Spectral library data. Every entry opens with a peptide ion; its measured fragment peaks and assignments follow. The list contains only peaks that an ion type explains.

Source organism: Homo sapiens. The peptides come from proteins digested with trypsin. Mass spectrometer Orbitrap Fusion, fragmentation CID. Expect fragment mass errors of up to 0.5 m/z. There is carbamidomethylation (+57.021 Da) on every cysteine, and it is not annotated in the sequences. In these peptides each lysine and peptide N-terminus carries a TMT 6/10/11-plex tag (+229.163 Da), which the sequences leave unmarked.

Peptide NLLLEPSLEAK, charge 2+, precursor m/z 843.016
812.69 100.0 (b(5))
873.36 99.6 (y(6))
570.42 38.7 (b(3))
683.56 37.0 (b(4))
1002.55 33.0 (y(7))
457.34 23.4 (b(2))
834.18 19.6 (parent-18^2+)
447.39 14.1 (y(2))
874.50 13.3 (y(6) isotope)
376.37 12.9 (y(1))
344.27 11.4 (b(1))
429.35 9.2 (a(2) or y(2)-18)
576.39 9.2 (y(3))
776.45 8.6 (y(5))
How sure: high

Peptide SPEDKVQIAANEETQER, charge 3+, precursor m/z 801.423
873.31 100.0 (y(13)^2+)
1043.81 54.7 (y(16)^2+)
622.10 53.2 (b(7)^2+)
791.03 50.3 (y(6))
658.37 39.9 (b(4))
678.37 17.9 (b(8)^2+)
1047.20 15.9 (y(9))
533.37 12.7 (y(4))
1048.26 12.1 (y(9) isotope)
976.23 11.6 (y(8))
659.44 11.3 (b(4) isotope)
How sure: high

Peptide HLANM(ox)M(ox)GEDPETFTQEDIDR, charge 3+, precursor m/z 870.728
630.67 100.0 (b(9)^2+)
1350.41 77.6 (y(11))
744.11 68.0 (b(11)^2+)
1351.44 66.8 (y(11) isotope)
1260.26 61.1 (b(9))
1261.30 44.4 (b(9) isotope)
675.76 41.8 (y(11)^2+)
1023.16 41.4 (y(8))
1124.22 39.4 (y(9))
1125.33 34.1 (y(9) isotope)
647.23 27.1 (y(5) or b(4)-18)
1046.97 26.2 (b(16)^2+)
1024.10 26.0 (y(8) isotope)
775.22 23.5 (y(6))
733.37 23.1 (y(12)^2+)
551.26 21.4 (b(3))
876.14 18.0 (y(7))
909.16 17.7 (b(14)-18^2+)
812.20 17.6 (b(5))
973.49 17.4 (y(16)^2+ or b(15)-18^2+)
1145.18 16.8 (b(8))
406.80 14.8 (b(5)^2+)
1146.26 14.3 (b(8) isotope)
1104.48 14.3 (b(17)^2+)
How sure: high